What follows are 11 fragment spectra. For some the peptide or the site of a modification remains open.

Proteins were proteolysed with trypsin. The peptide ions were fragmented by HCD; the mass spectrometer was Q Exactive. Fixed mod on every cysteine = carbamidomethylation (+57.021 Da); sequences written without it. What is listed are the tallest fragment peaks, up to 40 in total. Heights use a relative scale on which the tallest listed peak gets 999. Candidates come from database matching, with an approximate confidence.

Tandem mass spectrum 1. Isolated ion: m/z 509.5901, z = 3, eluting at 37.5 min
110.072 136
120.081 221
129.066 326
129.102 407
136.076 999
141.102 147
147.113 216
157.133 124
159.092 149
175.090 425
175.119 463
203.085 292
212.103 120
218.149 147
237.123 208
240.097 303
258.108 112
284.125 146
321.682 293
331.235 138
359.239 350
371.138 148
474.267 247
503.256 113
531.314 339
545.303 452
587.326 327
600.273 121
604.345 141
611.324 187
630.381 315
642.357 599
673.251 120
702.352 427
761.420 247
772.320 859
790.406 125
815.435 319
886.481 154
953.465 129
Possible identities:
  VNDRN[Deamidated]GDIPADIAR	secure, 98%
PTMs: deamidation on N5
Formula: C62H103N21O24
Matched intensity: 32%
Bonds covered: 7 of 13
Neutral mass: 1525.748 Da
What each peak is:
  175.12 y1
  284.13 int. PAD
  321.68 y6 2+
  359.24 y3
  474.27 y4
  545.30 y5
  600.27 b5
  642.36 y6
  772.32 b7

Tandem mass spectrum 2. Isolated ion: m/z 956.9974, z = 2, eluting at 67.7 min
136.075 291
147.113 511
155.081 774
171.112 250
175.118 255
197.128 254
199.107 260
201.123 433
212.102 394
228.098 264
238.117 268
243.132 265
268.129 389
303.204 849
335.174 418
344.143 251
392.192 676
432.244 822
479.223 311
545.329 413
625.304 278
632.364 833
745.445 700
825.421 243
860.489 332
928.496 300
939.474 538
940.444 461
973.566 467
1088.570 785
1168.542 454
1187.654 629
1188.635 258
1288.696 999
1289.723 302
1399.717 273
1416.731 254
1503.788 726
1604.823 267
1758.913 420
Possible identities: no confident match
Neutral mass: 1911.980 Da

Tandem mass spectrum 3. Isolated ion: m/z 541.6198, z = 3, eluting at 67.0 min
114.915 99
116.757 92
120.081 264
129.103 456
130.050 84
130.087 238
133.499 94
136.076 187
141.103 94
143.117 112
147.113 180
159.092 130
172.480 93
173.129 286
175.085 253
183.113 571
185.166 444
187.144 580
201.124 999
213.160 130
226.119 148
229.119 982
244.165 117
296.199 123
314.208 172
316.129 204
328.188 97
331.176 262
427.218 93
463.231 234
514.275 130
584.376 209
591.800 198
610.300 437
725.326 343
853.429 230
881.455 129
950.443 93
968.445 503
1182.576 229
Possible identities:
  LDLVTIDKDFGGW[Oxidation]K	favoured, 75%
Neutral mass: 1621.838 Da
What each peak is:
  120.08 Imm-F
  129.10 y1-H2O
  130.09 y1-NH3
  147.11 y1
  159.09 Imm-W
  185.17 int. LV-CO
  201.12 a2
  213.16 int. LV
  229.12 b2
  314.21 a3
  328.19 int. DLV
  331.18 y2-H2O
  427.22 y7 2+
  463.23 y4
  591.80 y10 2+
  610.30 y5
  725.33 y6
  853.43 y7
  950.44 y8-H2O
  968.45 y8
  1182.58 y10

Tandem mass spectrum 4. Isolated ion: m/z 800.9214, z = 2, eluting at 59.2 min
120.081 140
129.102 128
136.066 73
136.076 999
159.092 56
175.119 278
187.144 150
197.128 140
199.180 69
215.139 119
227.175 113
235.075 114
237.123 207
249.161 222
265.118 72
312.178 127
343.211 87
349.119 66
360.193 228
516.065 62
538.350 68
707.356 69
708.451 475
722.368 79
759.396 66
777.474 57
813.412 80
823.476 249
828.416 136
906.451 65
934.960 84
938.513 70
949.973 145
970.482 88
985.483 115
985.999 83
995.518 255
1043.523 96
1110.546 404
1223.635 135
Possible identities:
  ITYIDGDN[Deamidated]GILLHR	secure, 99%
PTMs: deamidation on N8
Formula: C71H113N19O23
Matched intensity: 66%
Bonds covered: 10 of 13
Neutral mass: 1599.828 Da
What each peak is:
  136.08 Imm-Y
  175.12 y1
  187.14 a2
  197.13 b2-H2O
  199.18 int. IL-CO
  215.14 b2
  227.18 int. IL
  237.12 int. TY-CO
  265.12 int. TY
  312.18 y2
  360.19 b3-H2O
  538.35 y4
  708.45 y6
  823.48 y7
  938.51 y8
  995.52 y9
  1110.55 y10
  1223.64 y11

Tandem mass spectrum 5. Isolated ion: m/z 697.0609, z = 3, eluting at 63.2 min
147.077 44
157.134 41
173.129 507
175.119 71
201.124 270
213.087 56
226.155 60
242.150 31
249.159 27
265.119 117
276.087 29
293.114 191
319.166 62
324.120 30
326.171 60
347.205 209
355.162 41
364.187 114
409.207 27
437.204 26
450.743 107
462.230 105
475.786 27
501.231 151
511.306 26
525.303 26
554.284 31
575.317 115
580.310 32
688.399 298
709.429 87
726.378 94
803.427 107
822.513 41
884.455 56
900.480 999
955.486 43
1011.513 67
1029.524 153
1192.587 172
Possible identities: unknown
Neutral mass: 2088.161 Da

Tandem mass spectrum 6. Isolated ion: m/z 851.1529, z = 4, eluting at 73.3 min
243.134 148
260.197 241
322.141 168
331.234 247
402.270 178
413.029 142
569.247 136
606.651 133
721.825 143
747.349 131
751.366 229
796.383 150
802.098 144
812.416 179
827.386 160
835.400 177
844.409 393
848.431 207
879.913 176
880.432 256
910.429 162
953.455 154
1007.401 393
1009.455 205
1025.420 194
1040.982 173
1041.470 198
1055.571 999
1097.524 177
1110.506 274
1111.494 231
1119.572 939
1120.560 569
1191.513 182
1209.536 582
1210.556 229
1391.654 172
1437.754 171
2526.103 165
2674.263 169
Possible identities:
  AIEN[Deamidated]GADHIDTAISSFAWGTSHPGTESM[Oxidation]VAALK	probable, 90%
PTMs: deamidation on N4 and oxidation on M28
Formula: C147H225N39O52S
Matched intensity: 53%
Bonds covered: 10 of 32
Neutral mass: 3400.582 Da
What each peak is:
  243.13 int. IE
  260.20 y2
  322.14 int. SSF
  331.23 y3
  402.27 y4
  751.37 y15 2+
  827.39 y24 3+
  835.40 y16-H2O 2+
  844.41 y16 2+
  879.91 y17 2+
  953.46 y18 2+
  1055.57 y11-CH4SO
  1119.57 y11
  1191.51 b12-H2O
  1209.54 b12
  1210.56 b24-NH3 2+
  1391.65 b14-H2O

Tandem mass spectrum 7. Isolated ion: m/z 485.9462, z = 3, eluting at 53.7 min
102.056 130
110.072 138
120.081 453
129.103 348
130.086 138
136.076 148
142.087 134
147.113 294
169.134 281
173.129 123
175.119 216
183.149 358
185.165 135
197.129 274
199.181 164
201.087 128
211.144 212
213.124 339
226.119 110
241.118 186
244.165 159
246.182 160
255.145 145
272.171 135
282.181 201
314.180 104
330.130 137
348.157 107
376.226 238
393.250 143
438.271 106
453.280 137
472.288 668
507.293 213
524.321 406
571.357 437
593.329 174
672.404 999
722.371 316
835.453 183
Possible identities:
  NKPLAPLEAEFVK	secure, 99%
PTMs: none
Formula: C68H110N16O19
Matched intensity: 44%
Bonds covered: 8 of 12
Neutral mass: 1454.817 Da
What each peak is:
  102.06 Imm-E
  120.08 Imm-F
  129.10 y1-H2O
  130.09 y1-NH3
  147.11 y1
  197.13 y3 2+
  226.12 b2-NH3
  246.18 y2
  282.18 int. PLA
  330.13 int. EAE
  348.16 int. AEF
  376.23 y3-NH3
  393.25 y3
  453.28 b4
  507.29 b5-NH3
  524.32 b5
  593.33 y5
  722.37 y6
  835.45 y7

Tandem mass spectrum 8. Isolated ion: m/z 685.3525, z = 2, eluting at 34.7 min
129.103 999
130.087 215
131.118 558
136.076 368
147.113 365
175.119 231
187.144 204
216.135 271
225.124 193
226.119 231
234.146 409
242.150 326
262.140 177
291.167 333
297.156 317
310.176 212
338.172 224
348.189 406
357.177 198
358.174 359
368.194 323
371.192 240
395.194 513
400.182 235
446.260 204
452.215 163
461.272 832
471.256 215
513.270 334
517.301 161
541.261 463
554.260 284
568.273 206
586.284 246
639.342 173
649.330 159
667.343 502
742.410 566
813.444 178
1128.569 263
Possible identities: unknown
Neutral mass: 1368.690 Da

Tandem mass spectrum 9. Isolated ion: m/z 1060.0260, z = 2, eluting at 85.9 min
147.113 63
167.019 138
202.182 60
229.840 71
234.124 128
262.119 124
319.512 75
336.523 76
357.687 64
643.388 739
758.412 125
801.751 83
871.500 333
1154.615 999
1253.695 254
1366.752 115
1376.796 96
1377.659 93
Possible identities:
  NFNDFDIVPADLN[Deamidated]GQAVLR	probable, 90%
PTMs: deamidation on N13
Formula: C94H143N25O31
Matched intensity: 74%
Bonds covered: 6 of 18
Neutral mass: 2118.037 Da
What each peak is:
  234.12 a2
  262.12 b2
  643.39 y6
  758.41 y7
  871.50 y8
  1154.62 y11
  1253.70 y12

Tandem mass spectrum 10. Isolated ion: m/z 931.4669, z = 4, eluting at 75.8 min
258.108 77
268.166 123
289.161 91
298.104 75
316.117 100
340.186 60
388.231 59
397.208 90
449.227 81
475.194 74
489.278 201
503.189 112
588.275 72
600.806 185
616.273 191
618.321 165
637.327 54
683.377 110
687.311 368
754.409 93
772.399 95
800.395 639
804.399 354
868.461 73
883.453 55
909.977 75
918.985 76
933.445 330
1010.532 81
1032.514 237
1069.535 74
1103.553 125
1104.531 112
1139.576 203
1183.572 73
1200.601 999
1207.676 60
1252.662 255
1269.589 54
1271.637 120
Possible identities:
  YSDHIALPIELPKEQAAAEGEETPAQEWEVVNR at M+3	probable, 85%
PTMs: none
Formula: C164H251N43O56
Matched intensity: 41%
Bonds covered: 10 of 32
Neutral mass: 3721.838 Da (M+3 peak)
What each peak is:
  258.11 int. AEG
  289.16 y2
  298.10 int. EGE-H2O
  316.12 int. EGE
  340.19 int. PIE
  388.23 y3
  449.23 b8 2+
  475.19 a4
  503.19 b4
  588.28 a5
  616.27 b5
  687.31 b6
  772.40 a7
  800.40 b7
  1010.53 b9
  1139.58 b10
  1252.66 b11

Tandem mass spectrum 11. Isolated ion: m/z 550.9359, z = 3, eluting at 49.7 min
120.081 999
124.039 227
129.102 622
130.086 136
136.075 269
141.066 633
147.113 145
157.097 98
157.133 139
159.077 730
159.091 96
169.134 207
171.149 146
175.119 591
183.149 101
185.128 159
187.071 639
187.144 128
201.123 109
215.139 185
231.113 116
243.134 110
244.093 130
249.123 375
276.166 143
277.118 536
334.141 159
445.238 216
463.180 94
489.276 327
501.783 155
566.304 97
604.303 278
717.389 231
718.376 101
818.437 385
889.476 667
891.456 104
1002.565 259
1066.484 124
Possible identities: unassigned
Neutral mass: 1649.786 Da